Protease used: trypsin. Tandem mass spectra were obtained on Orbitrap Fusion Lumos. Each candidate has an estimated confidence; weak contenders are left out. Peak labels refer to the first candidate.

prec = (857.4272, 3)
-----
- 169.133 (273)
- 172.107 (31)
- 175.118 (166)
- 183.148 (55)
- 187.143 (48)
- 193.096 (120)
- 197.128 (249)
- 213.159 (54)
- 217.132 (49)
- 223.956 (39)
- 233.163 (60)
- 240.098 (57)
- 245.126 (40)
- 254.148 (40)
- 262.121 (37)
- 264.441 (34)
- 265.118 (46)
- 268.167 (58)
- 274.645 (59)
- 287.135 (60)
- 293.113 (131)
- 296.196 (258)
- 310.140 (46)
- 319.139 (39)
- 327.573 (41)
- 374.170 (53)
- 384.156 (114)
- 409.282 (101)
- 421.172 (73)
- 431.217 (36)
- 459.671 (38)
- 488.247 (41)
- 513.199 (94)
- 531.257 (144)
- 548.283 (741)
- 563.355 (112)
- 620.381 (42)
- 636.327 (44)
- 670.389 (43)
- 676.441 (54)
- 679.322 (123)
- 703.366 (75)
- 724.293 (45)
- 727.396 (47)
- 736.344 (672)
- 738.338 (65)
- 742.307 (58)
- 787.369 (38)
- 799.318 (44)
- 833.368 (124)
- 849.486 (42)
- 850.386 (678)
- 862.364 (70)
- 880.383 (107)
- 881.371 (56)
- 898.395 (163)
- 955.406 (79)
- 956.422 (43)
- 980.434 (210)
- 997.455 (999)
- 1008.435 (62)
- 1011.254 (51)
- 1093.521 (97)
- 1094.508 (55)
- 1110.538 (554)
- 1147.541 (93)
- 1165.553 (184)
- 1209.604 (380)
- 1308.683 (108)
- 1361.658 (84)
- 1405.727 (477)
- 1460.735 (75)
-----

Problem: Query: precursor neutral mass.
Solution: A neutral mass of 2569.260 Da follows from (m/z − 1.00728) × 3.

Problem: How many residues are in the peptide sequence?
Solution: Number of residues: 23.

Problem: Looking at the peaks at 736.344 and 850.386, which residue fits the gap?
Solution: The gap amounts to 114.042; the matching residue is asparagine (N) at residue mass 114.043.

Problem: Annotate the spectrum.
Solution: [(175.118, "y1 +R"), (548.283, "y4 +PFE"), (274.645, "y4++"), (679.322, "y5 +M"), (736.344, "y6 +G"), (850.386, "y7 +N"), (997.455, "y8 +F"), (1110.538, "y9 +L"), (1209.604, "y10 +V"), (1308.683, "y11 +V"), (1405.727, "y12 +P"), (703.366, "y12++"), (384.156, "b3 +GYY"), (513.199, "b4 +E"), (742.307, "b6 +QT"), (799.318, "b7 +G"), (898.395, "b8 +V"), (955.406, "b9 +G"), (1165.553, "b11 +PL"), (1361.658, "b13 +PV"), (1460.735, "b14 +V"), (287.135, "y2-NH3"), (531.257, "y4-NH3"), (833.368, "y7-NH3"), (980.434, "y8-NH3"), (1093.521, "y9-NH3"), (724.293, "b6-H2O"), (880.383, "b8-H2O"), (881.371, "b8-NH3"), (1147.541, "b11-H2O"), (193.096, "a2"), (169.133, "int(PV-CO)"), (197.128, "int(PV)"), (213.159, "int(VL)"), (217.132, "int(PF-CO)"), (245.126, "int(PF)"), (254.148, "int(VGP)"), (262.121, "int(FN)"), (265.118, "int(YE-CO)"), (268.167, "int(GPL)"), (293.113, "int(YE)"), (296.196, "int(PVV)"), (319.139, "int(FNG)"), (374.170, "int(PFE)"), (409.282, "int(LPVV)"), (421.172, "int(YEQ)"), (670.389, "int(PVVLFN)")]

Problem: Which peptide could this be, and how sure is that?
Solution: GYYEQTGVGPLPVVLFNGMPFER [confident]

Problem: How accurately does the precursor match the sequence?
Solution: The calculated m/z equals 857.4298; accordingly, the error equals -3.0 ppm.

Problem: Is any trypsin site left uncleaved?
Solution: Zero missed sites.

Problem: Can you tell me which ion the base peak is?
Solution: m/z 997.455 corresponds to y8, i.e. the last 8 residues (FNGMPFER), charge 1+.

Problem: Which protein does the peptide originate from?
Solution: UDP-glucose:glycoprotein glucosyltransferase 1 (UGGT1, Q9NYU2), residues 621 to 643.